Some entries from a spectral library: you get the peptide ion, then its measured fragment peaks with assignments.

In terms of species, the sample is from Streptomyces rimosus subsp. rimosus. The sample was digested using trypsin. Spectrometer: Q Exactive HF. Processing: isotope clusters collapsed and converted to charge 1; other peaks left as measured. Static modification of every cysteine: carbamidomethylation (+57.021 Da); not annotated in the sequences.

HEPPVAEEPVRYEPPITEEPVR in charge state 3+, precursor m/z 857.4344
[191.09, 2%]
[221.10, 1%]
[228.13, 5%]
[239.11, 6%] (a2)
[249.10, 4%] (b2-H2O)
[267.11, 14%] (b2)
[274.19, 4%] (y2)
[371.24, 2%] (y3)
[736.39, 1%] (y19(3+))
[736.71, 1%]
[1037.57, 6%] (y9)
[1217.13, 2%] (y21(2+))
[1257.57, 2%]
[1267.64, 4%]
[1309.59, 1%]
[1373.59, 1%]
[1650.85, 1%]
[1681.90, 4%] (y14)
[1810.94, 4%] (y15)
[1939.98, 2%] (y16)
[2011.03, 6%] (y17)
[2110.08, 4%] (y18)
[2207.14, 11%] (y19)
[2286.17, 3%] (y20-H2O)
[2304.19, 100%] (y20)
Assignment confidence: very high

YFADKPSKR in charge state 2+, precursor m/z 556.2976
[84.08, 12%] (K-NH3 immonium)
[86.10, 5%]
[101.07, 5%]
[102.06, 14%]
[106.05, 4%]
[110.07, 15%]
[112.09, 3%] (R-NH3 immonium)
[115.09, 2%]
[120.08, 19%] (F immonium)
[129.07, 12%]
[129.10, 25%]
[136.08, 36%] (Y immonium)
[141.07, 2%]
[158.09, 2%] (y1-NH3)
[159.08, 2%] (internal AD-CO)
[175.12, 31%] (y1)
[185.09, 3%] (internal PS)
[187.07, 8%] (internal AD)
[191.09, 13%]
[213.09, 4%]
[223.16, 4%]
[226.12, 4%]
[227.07, 3%]
[244.13, 4%] (internal DK)
[245.08, 8%]
[246.16, 4%]
[251.15, 6%]
[258.11, 8%]
[283.14, 49%] (a2)
[294.18, 3%]
[302.10, 13%]
[303.18, 6%]
[308.20, 4%] (y5(2+))
[311.14, 15%] (b2)
[320.66, 2%]
[373.14, 5%]
[427.24, 5%]
[427.69, 5%]
[428.20, 5%]
[432.22, 2%]
[440.24, 3%]
[465.23, 3%]
[471.27, 3%]
[483.21, 2%]
[487.30, 33%] (y4)
[492.26, 55%]
[520.72, 7%]
[527.27, 22%]
[538.29, 4%]
[539.29, 5%]
[547.31, 3%]
[547.78, 5%] (prec-NH3(2+))
[602.32, 6%]
[603.33, 10%]
[615.40, 28%] (y5)
[640.33, 2%]
[642.30, 8%]
[716.41, 3%]
[730.42, 16%] (y6)
[739.35, 100%]
[801.46, 52%] (y7)
[853.46, 2%]
[854.37, 5%]
[948.53, 26%] (y8)
Assignment confidence: very high

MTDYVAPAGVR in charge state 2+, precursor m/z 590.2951
[84.05, 4%]
[84.08, 15%]
[86.10, 34%]
[88.04, 3%] (D immonium)
[101.07, 7%]
[102.06, 5%]
[104.05, 55%] (M immonium)
[110.07, 40%]
[112.08, 4%]
[112.09, 6%] (R-NH3 immonium)
[115.09, 5%]
[120.08, 9%]
[129.10, 23%] (internal GV-CO)
[130.09, 5%]
[136.08, 35%] (Y immonium)
[141.10, 4%] (internal AP-CO)
[143.12, 3%]
[147.11, 9%]
[157.10, 3%] (internal GV)
[158.09, 7%] (y1-NH3)
[160.08, 43%]
[169.10, 5%] (internal AP)
[173.13, 4%]
[175.12, 51%] (y1)
[185.09, 7%]
[185.13, 4%]
[186.12, 3%]
[189.09, 3%] (internal TD-CO)
[199.18, 4%]
[201.12, 4%]
[205.10, 30%] (a2)
[209.10, 3%]
[215.09, 10%] (b2-H2O)
[217.08, 8%] (internal TD)
[226.12, 4%] (internal PAG)
[228.13, 5%] (internal AGV)
[233.10, 21%] (b2)
[235.14, 5%] (internal YV-CO)
[251.10, 12%] (internal DY-CO)
[263.14, 4%] (internal YV)
[272.17, 8%]
[279.10, 11%] (internal DY)
[297.19, 3%]
[298.18, 3%]
[325.19, 4%] (internal PAGV)
[330.11, 23%] (b3-H2O)
[346.17, 4%]
[347.18, 4%]
[348.12, 35%] (b3)
[374.22, 4%]
[378.17, 6%] (internal DYV)
[380.15, 13%] (internal TDY)
[482.27, 10%] (y5-NH3)
[483.19, 13%]
[499.30, 61%] (y5)
[553.31, 5%] (y6-NH3)
[570.34, 100%] (y6)
[574.30, 3%]
[669.41, 71%] (y7)
[768.51, 5%]
[832.47, 42%] (y8)
[947.50, 62%] (y9)
[1048.54, 18%] (y10)
[1178.58, 36%]
Assignment confidence: very high